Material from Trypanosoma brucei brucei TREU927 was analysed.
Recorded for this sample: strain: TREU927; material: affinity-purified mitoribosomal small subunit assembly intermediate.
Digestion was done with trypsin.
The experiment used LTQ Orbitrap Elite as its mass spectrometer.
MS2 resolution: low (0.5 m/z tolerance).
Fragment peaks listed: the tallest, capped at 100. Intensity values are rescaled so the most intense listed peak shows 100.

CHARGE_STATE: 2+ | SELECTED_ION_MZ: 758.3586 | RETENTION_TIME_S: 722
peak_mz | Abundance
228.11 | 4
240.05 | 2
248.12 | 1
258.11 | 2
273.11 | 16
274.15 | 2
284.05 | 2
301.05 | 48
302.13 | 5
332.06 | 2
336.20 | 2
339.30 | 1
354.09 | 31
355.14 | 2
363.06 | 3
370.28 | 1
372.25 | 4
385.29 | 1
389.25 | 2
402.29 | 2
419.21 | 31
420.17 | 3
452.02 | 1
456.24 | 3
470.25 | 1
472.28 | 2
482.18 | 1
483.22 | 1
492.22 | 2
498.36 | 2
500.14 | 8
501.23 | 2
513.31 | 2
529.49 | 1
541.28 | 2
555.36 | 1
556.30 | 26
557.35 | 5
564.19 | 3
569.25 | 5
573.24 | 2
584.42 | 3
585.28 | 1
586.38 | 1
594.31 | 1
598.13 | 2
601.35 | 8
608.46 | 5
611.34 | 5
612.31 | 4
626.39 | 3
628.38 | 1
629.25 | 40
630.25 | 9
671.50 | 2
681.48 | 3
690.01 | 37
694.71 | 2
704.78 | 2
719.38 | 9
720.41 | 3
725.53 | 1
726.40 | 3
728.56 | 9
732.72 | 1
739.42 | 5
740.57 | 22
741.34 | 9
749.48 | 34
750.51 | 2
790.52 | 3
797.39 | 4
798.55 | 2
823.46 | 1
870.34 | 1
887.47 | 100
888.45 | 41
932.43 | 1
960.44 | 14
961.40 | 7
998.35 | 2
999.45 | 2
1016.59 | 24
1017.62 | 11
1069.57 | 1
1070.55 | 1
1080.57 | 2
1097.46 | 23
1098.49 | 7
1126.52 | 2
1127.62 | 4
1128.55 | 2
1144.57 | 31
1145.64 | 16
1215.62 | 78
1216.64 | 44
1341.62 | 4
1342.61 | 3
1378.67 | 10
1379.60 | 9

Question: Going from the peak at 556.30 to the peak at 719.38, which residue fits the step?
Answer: They sit 163.08 apart, and that matches tyrosine (Y) (residue mass 163.06).

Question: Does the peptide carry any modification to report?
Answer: No reportable modification.

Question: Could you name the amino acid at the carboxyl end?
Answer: R = arginine.

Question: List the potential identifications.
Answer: HYAQEPAYHPFR (confident)

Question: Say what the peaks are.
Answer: 419.21 is y3 +PFR; 556.30 is y4 +H; 719.38 is y5 +Y; 790.52 is y6 +A; 887.47 is y7 +P; 1016.59 is y8 +E; 1144.57 is y9 +Q; 1215.62 is y10 +A; 608.46 is y10^2; 1378.67 is y11 +Y; 690.01 is y11^2; 301.05 is b2 +HY; 372.25 is b3 +A; 500.14 is b4 +Q; 629.25 is b5 +E; 726.40 is b6 +P; 797.39 is b7 +A; 960.44 is b8 +Y; 1097.46 is b9 +H; 1341.62 is b11 +PF; 1126.52 is y9-H2O; 1127.62 is y9-NH3; 354.09 is b3-H2O; 611.34 is b5-H2O; 273.11 is a2; 601.35 is a5; 749.48 is precursor-H2O^2; 355.14 is b3-H2O isotope; 420.17 is y3 isotope; 501.23 is b4 isotope; 557.35 is y4 isotope; 630.25 is b5 isotope; 720.41 is y5 isotope; 798.55 is b7 isotope; 888.45 is y7 isotope; 961.40 is b8 isotope; 1017.62 is y8 isotope; 1098.49 is b9 isotope; 1128.55 is y9-NH3 isotope; 1145.64 is y9 isotope; 1216.64 is y10 isotope; 1342.61 is b11 isotope; 1379.60 is y11 isotope

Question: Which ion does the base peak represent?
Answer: The signal at m/z 887.47 corresponds to y7, namely the last 7 residues (PAYHPFR), charge 1+.

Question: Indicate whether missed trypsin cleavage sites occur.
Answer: There are none.